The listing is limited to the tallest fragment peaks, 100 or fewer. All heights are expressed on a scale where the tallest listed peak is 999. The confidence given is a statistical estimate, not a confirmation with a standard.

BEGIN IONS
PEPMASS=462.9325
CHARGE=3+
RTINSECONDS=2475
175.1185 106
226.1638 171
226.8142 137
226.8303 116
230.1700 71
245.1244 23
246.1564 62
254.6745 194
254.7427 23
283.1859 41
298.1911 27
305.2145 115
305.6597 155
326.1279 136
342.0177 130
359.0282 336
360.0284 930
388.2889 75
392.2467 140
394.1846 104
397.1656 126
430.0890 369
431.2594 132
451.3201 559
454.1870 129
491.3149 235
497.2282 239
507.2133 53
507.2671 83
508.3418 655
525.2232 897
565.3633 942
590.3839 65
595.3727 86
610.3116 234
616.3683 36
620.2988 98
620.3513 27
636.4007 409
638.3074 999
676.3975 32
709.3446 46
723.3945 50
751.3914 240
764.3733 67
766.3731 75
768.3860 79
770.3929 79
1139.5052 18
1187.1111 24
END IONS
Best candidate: MGHAGAIIAGGK[+304.2071] [very high]
Elemental formula: C54[13C]7H104N16[15N]2O16S
Calculated mass: 1385.7774 Da
Bond coverage: 9 of 11
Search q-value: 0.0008
Precursor neutral mass: 1385.776 Da
Peaks accounted for:
451.3201: y1
226.1638: y1++
508.3418: y2
254.6745: y2++
565.3633: y3
283.1859: y3++
636.4007: y4
326.1279: b3
397.1656: b4
454.1870: b5
525.2232: b6
638.3074: b7
751.3914: b8
491.3149: y2-NH3
507.2133: b6-H2O
620.2988: b7-H2O
497.2282: a6
610.3116: a7
723.3945: a8
305.2145: intact tag

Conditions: Protein digestion was performed with trypsin. Instrument used: Orbitrap Fusion Lumos.